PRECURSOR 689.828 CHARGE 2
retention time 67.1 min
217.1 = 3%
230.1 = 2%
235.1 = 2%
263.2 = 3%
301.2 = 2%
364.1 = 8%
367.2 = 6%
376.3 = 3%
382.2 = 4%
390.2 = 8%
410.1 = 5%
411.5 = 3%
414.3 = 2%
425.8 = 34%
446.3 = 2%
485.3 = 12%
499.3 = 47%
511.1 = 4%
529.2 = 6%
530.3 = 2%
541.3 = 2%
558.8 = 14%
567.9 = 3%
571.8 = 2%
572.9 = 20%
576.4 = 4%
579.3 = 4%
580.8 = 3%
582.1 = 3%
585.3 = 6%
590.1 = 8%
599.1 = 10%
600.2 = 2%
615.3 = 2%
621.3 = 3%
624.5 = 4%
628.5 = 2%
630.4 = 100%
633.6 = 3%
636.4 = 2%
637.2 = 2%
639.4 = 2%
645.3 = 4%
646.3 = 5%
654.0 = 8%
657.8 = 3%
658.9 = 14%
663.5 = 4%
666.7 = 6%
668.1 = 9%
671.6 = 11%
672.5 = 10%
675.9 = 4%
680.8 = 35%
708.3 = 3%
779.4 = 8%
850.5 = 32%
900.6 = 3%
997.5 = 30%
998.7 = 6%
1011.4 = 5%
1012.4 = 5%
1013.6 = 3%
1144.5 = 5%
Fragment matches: {"217.1": "y2-H2O", "235.1": "y2", "364.1": "y3-H2O", "367.2": "b1", "382.2": "y3", "425.8": "b6^2+", "446.3": "b2-H2O", "499.3": "b7^2+", "511.1": "y4-H2O", "529.2": "y4", "530.3": "y4 M+1", "572.9": "b8^2+", "579.3": "b3", "630.4": "b9^2+", "680.8": "p-H2O^2+", "708.3": "b4", "779.4": "b5", "850.5": "b6", "997.5": "b7", "998.7": "b7 M+1", "1144.5": "b8"}
Leading candidate: (tmt)-HPDEAAFFDT - 99%
Mods: a TMT 6/10/11-plex tag on the N-terminus
Chemical formula: C60[13C]4H88N13[15N]O20
Calculated monoisotopic mass: 1377.6404 Da
Explained intensity: 63%
Backbone bonds with an ion: 8 of 9
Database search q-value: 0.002
From protein: Fibrinogen alpha chain (FGA, P02671)
Position in protein: 513-522
Organism: Homo sapiens
Neutral mass: 1377.641 Da
Specificity: one end was not made by the enzyme

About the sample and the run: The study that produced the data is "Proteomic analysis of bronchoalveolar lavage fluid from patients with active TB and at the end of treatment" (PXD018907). The sample was sourced from Homo sapiens. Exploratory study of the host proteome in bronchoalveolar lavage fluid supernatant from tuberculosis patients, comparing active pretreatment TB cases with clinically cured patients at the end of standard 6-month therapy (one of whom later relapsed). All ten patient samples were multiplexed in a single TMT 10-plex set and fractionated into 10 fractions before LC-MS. Sample conditions: material: bronchoalveolar lavage fluid supernatant; mixed groups: active TB pretreatment and end of treatment in one TMT set; extract: albumin and IgG depleted, C18 StageTip fractionated peptides; fraction: fraction 1. The peptides come from proteins digested with trypsin. Measured on Orbitrap Fusion Lumos (CID). MS2 resolution: low (0.5 m/z tolerance).